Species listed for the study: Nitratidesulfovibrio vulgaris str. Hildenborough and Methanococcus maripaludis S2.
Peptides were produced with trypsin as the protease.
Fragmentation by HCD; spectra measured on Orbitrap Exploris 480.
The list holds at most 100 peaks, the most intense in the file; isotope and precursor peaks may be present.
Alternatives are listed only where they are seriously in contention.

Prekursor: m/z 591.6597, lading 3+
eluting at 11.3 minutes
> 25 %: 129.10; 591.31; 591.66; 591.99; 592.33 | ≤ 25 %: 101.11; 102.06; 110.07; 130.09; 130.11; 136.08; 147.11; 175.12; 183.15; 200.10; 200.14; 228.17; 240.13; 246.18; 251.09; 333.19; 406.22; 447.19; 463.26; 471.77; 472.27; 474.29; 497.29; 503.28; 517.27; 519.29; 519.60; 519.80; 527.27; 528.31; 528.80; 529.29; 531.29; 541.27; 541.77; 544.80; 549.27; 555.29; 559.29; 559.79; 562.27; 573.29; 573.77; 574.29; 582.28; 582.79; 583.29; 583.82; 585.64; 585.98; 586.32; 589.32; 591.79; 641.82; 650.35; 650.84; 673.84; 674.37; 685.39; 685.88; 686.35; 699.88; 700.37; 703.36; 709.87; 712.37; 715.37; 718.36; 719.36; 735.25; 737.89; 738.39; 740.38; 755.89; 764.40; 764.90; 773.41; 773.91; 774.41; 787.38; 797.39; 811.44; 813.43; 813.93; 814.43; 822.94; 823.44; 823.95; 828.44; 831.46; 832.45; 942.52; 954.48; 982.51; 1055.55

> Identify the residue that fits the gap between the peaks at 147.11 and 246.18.
They sit 99.07 apart, and that matches valine (V) (residue mass 99.07).

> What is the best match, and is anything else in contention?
{"KVAKEEEKIEDVEVK": "confident, 99%"}

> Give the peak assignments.
101.11 = a1, 102.06 = imm. E, 129.10 = y1-H2O, 130.09 = y1-NH3, 130.11 = y1-H2O M+1, 147.11 = y1, 200.14 = internal AK, 228.17 = b2, 246.18 = y2, 463.26 = b8-NH3^2, 471.77 = b8^2, 472.27 = b8^2 M+1, 474.29 = y4, 519.80 = b9-NH3^2, 528.31 = b9^2, 544.80 = y9^2, 585.98 = precursor-NH3^3, 586.32 = precursor-NH3^3 M+1, 589.32 = y5, 641.82 = b11-NH3^2, 650.35 = b11^2, 673.84 = y11^2, 685.39 = b6, 699.88 = b12^2, 718.36 = y6, 719.36 = y6 M+1, 737.89 = y12^2, 738.39 = y12^2 M+1, 755.89 = b13-NH3^2, 764.40 = b13^2, 764.90 = b13^2 M+1, 773.41 = y13^2, 773.91 = y13^2 M+1, 774.41 = y13^2 M+2, 797.39 = b7-NH3, 813.43 = y7-H2O, 813.93 = b14^2, 814.43 = b7, 822.94 = y14^2, 823.44 = y14^2 M+1, 823.95 = y14^2 M+2, 831.46 = y7, 832.45 = y7 M+1, 942.52 = b8

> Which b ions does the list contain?
b2, b6, b7, b8, b9, b11, b12, b13 and b14.

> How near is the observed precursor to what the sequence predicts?
The calculated m/z is 591.6595, so the error is +0.3 ppm.

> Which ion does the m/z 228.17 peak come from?
The peak at m/z 228.17 is assigned to b2, which represents the first 2 residues (KV), charge 1+.